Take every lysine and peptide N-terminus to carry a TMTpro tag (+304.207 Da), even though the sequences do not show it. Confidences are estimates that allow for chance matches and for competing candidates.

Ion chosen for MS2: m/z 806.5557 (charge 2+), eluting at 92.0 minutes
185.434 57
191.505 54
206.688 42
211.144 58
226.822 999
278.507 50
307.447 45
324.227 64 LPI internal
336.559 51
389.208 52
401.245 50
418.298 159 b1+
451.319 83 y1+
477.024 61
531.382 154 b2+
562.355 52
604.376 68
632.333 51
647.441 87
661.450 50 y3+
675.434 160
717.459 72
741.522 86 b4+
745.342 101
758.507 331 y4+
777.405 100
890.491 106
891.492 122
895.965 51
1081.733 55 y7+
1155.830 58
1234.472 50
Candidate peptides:
1. LLPILPPLK (prob. 99%)
Molecular formula: C67[13C]14H140N12[15N]4O16 | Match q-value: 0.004 | Residues whose order the peaks leave open: P3-I4, P7-L8

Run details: Enzyme used for proteolysis: trypsin. These spectra were measured on Orbitrap Fusion Lumos.